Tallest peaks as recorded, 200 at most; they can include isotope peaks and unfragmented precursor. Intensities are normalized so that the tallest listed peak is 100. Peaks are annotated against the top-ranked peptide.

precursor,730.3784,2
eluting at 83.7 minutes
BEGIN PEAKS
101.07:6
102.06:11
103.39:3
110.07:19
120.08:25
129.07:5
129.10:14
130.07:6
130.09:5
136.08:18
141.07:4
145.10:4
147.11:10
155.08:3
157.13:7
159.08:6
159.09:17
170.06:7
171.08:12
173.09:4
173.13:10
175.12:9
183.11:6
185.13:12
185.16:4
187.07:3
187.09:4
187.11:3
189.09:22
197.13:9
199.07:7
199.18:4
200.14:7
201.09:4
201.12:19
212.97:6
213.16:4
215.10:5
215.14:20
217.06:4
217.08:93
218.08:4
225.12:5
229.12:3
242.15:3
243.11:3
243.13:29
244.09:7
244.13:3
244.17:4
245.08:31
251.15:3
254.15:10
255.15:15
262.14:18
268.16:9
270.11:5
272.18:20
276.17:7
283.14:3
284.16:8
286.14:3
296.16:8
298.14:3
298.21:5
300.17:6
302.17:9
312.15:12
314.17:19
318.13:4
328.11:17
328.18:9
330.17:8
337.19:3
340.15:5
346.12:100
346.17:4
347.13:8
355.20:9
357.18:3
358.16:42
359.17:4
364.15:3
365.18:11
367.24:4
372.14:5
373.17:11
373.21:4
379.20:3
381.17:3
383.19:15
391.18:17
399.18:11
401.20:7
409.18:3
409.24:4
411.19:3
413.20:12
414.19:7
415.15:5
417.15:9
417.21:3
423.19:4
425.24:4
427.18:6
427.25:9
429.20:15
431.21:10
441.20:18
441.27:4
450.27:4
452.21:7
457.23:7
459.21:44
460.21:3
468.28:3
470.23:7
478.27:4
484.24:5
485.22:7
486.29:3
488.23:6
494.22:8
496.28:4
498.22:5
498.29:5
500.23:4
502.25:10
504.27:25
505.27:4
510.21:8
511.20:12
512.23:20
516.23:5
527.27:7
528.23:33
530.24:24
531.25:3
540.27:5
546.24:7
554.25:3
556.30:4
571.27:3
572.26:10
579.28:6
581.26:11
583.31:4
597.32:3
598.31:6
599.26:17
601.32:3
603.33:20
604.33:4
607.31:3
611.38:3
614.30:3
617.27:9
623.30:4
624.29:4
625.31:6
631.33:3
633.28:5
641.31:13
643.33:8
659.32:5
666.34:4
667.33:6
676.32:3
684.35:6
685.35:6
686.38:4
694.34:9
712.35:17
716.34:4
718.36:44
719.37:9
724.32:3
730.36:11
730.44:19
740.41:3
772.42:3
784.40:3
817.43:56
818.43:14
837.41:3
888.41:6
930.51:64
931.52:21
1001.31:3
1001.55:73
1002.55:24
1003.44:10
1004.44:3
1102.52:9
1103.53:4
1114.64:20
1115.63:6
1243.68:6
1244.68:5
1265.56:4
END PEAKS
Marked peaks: 102.06 is Imm-E, 129.10 is y1-18, 130.09 is y1-17, 147.11 is y1, 157.13 is LA-28 internal, 185.13 is LA internal, 185.16 is LV-28 internal, 187.11 is VD-28 internal, 189.09 is a2, 199.07 is b2-18, 213.16 is LV internal, 215.10 is VD internal, 215.14 is EL-28 internal, 217.08 is b2, 218.08 is b2 iso1, 225.12 is EL-18 internal, 243.13 is EL internal, 244.13 is y2-18, 245.08 is DE internal, 262.14 is y2, 296.16 is ELA-18 internal, 298.21 is LAL internal, 314.17 is ELA internal, 318.13 is a3, 328.11 is b3-18, 340.15 is DEL-18 internal, 346.12 is b3, 347.13 is b3 iso1, 358.16 is DEL internal, 359.17 is DEL internal iso1, 391.18 is y3, 427.25 is ELAL internal, 429.20 is DELA internal, 431.21 is a4, 441.20 is b4-18, 457.23 is DVLE internal, 459.21 is b4, 460.21 is b4 iso1, 502.25 is a5, 504.27 is y4, 505.27 is y4 iso1, 512.23 is b5-18, 530.24 is b5, 531.25 is b5 iso1, 603.33 is y5, 625.31 is b6-18, 643.33 is b6, 718.36 is y6, 719.37 is y6 iso1, 817.43 is y7, 818.43 is y7 iso1, 930.51 is y8, 931.52 is y8 iso1, 1001.55 is y9, 1002.55 is y9 iso1, 1114.64 is y10, 1115.63 is y10 iso1, 1243.68 is y11, 1244.68 is y11 iso1
Peptide: TDELALVDVLEDK
Chance of being right: 99%
Mods: none; Elemental formula: C63H106N14O25; Explained intensity: 54%; Order taken from the database: T1-D2

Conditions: Species sampled: Bos taurus. Experimental condition: strain: German Holstein; material: kidney cortex and medulla; medium: total mixed ration, 15% crude protein. The proteins had been digested by trypsin. The instrument in this experiment was Q Exactive HF.